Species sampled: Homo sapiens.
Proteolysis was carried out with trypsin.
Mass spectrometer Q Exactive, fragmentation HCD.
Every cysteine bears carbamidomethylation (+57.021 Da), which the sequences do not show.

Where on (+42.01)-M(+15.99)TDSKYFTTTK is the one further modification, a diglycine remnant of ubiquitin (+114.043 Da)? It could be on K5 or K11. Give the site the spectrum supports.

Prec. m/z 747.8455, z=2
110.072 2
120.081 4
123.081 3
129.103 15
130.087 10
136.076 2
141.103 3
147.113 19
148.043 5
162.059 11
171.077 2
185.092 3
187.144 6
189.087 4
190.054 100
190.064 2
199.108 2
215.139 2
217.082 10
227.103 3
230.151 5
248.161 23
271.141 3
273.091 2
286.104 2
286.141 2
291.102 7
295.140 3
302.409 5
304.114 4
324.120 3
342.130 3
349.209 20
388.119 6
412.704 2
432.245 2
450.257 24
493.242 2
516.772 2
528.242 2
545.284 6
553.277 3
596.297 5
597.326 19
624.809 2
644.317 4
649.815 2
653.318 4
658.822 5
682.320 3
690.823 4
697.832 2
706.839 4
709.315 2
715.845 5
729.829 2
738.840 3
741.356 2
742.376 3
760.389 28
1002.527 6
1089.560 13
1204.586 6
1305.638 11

ion(s): y(2) at 248.161, y(4) at 450.257 and y(6) at 760.389 | fits: K5 | does not fit: K11. Assigned site K5: (+42.01)-M(+15.99)TDSK(+114.04)YFTTTK.

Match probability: 99%
Matched peaks: y(1) (147.113), y(2) (248.161), y(3) (349.209), y(4) (450.257), y(5) (597.326), y(6) (760.389), y(7) (1002.527), y(8) (1089.560), y(8)^2 (545.284), y(9) (1204.586), y(10) (1305.638), y(10)^2 (653.318), b(1) (190.054), b(2) (291.102), y(1)-H2O (129.103), y(1)-NH3 (130.087), y(2)-H2O (230.151), y(4)-H2O (432.245), y(6)-H2O (742.376), y(10)-H2O^2 (644.317), b(2)-CH4SO (227.103), b(2)-H2O (273.091), b(3)-CH4SO (342.130), b(3)-H2O (388.119), a(1) (162.059), precursor-CH4SO^2 (715.845), precursor-H2O^2 (738.840), int. TD-CO (189.087), int. TD (217.082), int. TDS-H2O (286.104), int. TDS (304.114), int. SK(+114.04)Y (493.242), int. K(+114.04)YF (553.277), imm F (120.081), imm Y (136.076)